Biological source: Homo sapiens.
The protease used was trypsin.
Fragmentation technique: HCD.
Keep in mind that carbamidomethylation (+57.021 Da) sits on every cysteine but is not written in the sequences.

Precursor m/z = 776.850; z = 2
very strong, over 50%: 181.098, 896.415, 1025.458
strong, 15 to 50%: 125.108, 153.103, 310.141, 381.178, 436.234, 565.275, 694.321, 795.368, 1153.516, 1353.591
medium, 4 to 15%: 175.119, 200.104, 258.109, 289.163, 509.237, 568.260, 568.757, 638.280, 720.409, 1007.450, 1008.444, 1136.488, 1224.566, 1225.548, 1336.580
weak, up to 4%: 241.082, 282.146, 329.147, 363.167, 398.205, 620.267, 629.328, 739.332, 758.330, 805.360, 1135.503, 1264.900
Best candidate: [+43.0058]-VGEAQETTEEFNR, very strong
Calculated monoisotopic mass: 1551.6801 Da; Cleavages seen: 11 of 12; From protein: Cyclin-D1-binding protein 1 (CCNDBP1, O95273); Species: Homo sapiens; Measured neutral mass: 1551.685 Da
Peak assignments:
m/z 175.119: y1
m/z 200.104: b2
m/z 258.109: internal QE
m/z 289.163: y2
m/z 329.147: b3
m/z 436.234: y3
m/z 565.275: y4
m/z 568.260: y9-H2O++
m/z 568.757: y9-H2O++ isotope
m/z 694.321: y5
m/z 758.330: b7
m/z 795.368: y6
m/z 896.415: y7
m/z 1007.450: y8-H2O
m/z 1025.458: y8
m/z 1135.503: y9-H2O
m/z 1136.488: y9-NH3
m/z 1153.516: y9
m/z 1224.566: y10
m/z 1336.580: y11-NH3
m/z 1353.591: y11